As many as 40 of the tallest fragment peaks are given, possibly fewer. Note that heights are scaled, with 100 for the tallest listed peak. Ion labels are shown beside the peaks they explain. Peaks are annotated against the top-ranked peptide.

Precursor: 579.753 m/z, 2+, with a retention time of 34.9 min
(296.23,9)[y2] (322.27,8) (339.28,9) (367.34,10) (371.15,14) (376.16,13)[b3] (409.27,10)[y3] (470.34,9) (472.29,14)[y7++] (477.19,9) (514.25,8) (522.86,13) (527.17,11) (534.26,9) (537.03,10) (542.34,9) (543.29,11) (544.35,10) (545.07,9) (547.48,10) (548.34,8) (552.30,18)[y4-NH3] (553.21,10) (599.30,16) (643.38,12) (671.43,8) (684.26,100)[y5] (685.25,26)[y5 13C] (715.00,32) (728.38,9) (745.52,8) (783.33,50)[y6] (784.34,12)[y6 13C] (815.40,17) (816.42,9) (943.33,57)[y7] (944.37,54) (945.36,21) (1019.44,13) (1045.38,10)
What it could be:
1) TNC(cam)VDC(cam)LDR(+6)	99%
Formula: C37[13C]6H73N15O18S2
Calculated mass: 1157.4901 Da
Share of listed intensity explained: 45%
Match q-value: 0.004
Protein: Polyphosphoinositide phosphatase (FIG4, Q92562)
Residues: 484-492
Protein's organism: Homo sapiens

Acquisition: The material is from Homo sapiens. Conditions of this sample: strain: RPE-1; material: cell lysate; extract: GFP nanotrap immunoprecipitation; silac channels: GFP (light), GFP-SNX3 (medium), GFP-SNX12 (heavy). Proteolytic enzyme: trypsin. The measurements used LTQ Orbitrap Velos as the mass spectrometer and CID for fragmentation. The fragment scans are low resolution (about ±0.5 m/z).